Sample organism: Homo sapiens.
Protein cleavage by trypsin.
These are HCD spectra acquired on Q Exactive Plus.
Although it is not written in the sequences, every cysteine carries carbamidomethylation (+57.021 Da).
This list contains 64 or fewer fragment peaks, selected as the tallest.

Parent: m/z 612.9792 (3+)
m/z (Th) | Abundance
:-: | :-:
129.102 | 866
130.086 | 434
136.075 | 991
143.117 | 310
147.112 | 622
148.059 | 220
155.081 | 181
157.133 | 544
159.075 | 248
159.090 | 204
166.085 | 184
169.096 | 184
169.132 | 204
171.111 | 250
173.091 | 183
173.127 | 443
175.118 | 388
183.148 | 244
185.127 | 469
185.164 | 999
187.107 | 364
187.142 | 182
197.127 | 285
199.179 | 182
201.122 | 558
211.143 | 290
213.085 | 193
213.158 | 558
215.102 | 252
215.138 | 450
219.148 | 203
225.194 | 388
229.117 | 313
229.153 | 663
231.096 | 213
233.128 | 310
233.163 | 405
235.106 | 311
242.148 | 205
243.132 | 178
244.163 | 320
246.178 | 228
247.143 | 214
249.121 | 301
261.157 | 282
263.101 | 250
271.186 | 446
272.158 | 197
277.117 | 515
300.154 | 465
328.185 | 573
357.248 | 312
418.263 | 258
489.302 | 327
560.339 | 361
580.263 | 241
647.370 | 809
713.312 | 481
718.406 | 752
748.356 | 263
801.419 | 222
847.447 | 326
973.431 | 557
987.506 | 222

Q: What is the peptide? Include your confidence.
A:
- VLDVFEEGTEASAATAVK | 99%

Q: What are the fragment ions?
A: y1-H2O (129.102); y1-NH3 (130.086); y1 (147.112); a2 (185.164); y4-NH3 2+ (201.122); b2 (213.158); y2-NH3 (229.153); y2 (246.178); y6-NH3 2+ (272.158); b3 (328.185); y4 (418.263); y5 (489.302); y6 (560.339); y7 (647.370); y8 (718.406); y9 (847.447); y11-H2O (987.506)

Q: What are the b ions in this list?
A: b2 and b3.

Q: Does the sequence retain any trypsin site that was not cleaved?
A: None were missed.